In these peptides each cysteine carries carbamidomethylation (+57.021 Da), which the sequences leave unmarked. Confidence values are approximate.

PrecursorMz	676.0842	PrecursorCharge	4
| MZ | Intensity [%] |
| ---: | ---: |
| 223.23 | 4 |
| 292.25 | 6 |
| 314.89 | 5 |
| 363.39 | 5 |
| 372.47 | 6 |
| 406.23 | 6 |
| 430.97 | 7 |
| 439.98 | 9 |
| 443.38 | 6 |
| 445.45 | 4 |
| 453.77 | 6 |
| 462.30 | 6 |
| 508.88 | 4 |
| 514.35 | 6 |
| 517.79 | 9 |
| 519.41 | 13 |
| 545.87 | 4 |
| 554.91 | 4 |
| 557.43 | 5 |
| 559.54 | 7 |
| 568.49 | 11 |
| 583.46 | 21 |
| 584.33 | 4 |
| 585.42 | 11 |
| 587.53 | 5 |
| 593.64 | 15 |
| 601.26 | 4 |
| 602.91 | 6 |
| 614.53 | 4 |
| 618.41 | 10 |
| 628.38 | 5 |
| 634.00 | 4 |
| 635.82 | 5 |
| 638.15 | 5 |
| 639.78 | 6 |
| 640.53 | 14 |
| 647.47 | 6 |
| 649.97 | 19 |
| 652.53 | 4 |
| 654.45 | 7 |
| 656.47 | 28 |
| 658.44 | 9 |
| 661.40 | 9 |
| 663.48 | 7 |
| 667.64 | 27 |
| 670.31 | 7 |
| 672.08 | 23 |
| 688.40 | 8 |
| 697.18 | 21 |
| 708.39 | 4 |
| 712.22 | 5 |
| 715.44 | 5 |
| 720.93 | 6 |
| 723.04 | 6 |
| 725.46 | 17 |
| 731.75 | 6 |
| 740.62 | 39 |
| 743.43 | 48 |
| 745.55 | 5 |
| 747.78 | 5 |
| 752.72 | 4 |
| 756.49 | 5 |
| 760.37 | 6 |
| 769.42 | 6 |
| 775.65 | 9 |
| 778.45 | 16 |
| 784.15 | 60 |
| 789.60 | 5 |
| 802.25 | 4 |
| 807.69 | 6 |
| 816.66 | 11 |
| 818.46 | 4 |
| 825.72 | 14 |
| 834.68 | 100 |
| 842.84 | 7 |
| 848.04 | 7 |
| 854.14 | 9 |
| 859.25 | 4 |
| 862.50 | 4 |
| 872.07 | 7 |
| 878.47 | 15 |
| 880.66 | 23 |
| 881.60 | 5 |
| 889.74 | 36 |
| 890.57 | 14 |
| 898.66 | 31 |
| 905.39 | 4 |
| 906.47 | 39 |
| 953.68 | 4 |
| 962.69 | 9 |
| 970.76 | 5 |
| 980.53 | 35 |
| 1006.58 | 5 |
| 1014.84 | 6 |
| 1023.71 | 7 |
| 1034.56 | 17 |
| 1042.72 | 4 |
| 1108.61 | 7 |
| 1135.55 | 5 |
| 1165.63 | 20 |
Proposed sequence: AASRQAASYQTSSNLGKTTCVLCAR (almost certain, 99%)
Mods: only the fixed ones; Calculated monoisotopic mass: 2700.3072 Da; Intensity explained: 56%; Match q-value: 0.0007; Protein match: Myomesin-2 (MYOM2, A0A6J0SPQ0); Residues: 37-61; Protein's organism: Pogona vitticeps; Precursor neutral mass: 2700.308 Da; Residues whose order the peaks leave open: S3-Q5, N14-L15, C23-R25
Annotation:
406.23  y3
514.35  b5
517.79  b10++
519.41  y4
568.49  b11++
583.46  y10++
585.42  b6
618.41  y5
656.47  b7
697.18  y12++
725.46  b8-H2O
740.62  y13++
743.43  b8
778.45  y6
784.15  y14++
834.68  y15++
854.14  y23+++
878.47  a9
889.74  y16-H2O++
898.66  y16++
906.47  b9
962.69  b19++
980.53  y8
1023.71  y18++
1034.56  b10
1108.61  y9
1135.55  b11
1165.63  y10

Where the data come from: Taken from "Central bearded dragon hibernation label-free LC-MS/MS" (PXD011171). Sample species: Pogona vitticeps. For digestion, trypsin was used. Acquired on Orbitrap Fusion Lumos. The fragment scans are low resolution (about ±0.5 m/z).